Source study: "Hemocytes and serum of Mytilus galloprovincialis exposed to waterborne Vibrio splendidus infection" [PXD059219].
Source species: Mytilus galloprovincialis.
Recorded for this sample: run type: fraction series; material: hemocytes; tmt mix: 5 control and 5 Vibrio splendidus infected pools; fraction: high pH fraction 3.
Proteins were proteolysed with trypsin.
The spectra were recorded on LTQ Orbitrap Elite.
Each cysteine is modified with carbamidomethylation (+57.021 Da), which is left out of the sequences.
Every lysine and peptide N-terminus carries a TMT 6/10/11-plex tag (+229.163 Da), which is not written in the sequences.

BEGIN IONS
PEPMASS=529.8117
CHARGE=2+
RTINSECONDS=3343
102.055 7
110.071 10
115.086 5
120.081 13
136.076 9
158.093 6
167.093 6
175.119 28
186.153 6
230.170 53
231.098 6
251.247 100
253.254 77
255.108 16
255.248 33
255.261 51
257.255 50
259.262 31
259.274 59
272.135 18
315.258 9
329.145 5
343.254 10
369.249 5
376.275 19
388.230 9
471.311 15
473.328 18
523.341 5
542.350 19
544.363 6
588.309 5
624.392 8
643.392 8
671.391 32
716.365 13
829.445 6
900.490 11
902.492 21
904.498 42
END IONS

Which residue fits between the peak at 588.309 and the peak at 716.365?
It works out to 128.056, which fits glutamine (Q) (residue mass 128.059).

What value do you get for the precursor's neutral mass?
It is 1057.609 Da, since (m/z − 1.00728) × 2 gives that value.

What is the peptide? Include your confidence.
1. LQAEVNR | 98%

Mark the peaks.
102.06: imm(E), 158.09: y1-NH3, 175.12: y1, 230.17: tag ion, 272.14: y2-NH3, 315.26: a1, 343.25: b1, 388.23: y3, 471.31: b2, 542.35: b3, 588.31: y5, 643.39: a4, 671.39: b4, 716.37: y6